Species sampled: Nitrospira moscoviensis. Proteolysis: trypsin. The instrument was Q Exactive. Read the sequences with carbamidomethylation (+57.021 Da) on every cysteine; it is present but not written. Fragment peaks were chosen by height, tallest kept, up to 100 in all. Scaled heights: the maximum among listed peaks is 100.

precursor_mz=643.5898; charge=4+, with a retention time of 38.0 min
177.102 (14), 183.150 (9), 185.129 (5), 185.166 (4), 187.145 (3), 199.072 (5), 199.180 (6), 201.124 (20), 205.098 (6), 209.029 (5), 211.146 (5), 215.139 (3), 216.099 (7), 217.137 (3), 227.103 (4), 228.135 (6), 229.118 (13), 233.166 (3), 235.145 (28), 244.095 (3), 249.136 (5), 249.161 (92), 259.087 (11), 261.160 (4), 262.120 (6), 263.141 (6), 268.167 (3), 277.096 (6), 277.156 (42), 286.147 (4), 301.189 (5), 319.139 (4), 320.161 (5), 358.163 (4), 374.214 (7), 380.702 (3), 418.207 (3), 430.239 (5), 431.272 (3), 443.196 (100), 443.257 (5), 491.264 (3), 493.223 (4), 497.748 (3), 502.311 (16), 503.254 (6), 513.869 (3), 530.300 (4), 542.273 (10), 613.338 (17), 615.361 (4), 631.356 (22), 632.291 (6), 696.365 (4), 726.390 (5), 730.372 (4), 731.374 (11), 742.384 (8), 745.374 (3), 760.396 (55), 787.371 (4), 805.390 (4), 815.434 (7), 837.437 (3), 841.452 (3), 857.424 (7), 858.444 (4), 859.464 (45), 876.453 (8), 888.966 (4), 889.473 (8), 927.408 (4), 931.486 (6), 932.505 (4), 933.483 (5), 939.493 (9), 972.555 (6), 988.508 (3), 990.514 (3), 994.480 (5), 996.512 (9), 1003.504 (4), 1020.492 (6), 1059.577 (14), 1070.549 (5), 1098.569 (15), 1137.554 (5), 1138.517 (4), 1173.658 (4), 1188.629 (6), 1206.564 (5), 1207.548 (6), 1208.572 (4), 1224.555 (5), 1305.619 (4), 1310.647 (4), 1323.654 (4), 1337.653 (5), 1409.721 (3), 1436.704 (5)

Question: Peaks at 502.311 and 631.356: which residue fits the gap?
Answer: Difference 129.045, in line with glutamate (E) (residue mass 129.043).

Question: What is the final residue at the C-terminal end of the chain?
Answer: The residue is lysine (K).

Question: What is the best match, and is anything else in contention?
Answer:
#1 IYVGFNTFGRDIESIVEEAQRK, probability 0.99

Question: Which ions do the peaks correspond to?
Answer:
249.16,a(2)
760.40,y(6)
859.46,y(7)
277.16,b(2)
235.15,internal YV-CO
631.36,y(5)
201.12,internal SI
613.34,y(5)-H2O
502.31,y(4)
1098.57,y(19)²⁺
177.10,internal GF-CO
1059.58,y(9)
229.12,internal DI
939.49,y(16)²⁺
996.51,y(17)²⁺
742.38,y(6)-H2O
889.47,y(15)²⁺+i
216.10,internal NT
815.43,y(14)²⁺
972.56,y(8)
263.14,internal YV
205.10,internal GF
1188.63,y(10)
262.12,internal FN
430.24,y(7)²⁺
320.16,internal YVG
358.16,internal DIE
530.30,y(9)²⁺
319.14,internal GFN
888.97,y(15)²⁺
380.70,y(6)²⁺
841.45,y(7)-H2O
431.27,y(3)
418.21,internal VGFN

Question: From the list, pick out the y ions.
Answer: y3, y4, y5, y6, y7, y8, y9, y10, y14, y15, y16, y17 and y19.

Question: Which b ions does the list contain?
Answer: b2.

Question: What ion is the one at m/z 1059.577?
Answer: Assignment for m/z 1059.577: y(9), i.e. the last 9 residues (SIVEEAQRK), charge 1+.

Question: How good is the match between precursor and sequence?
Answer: The deviation from the calculated m/z of 643.5855 is +6.7 ppm.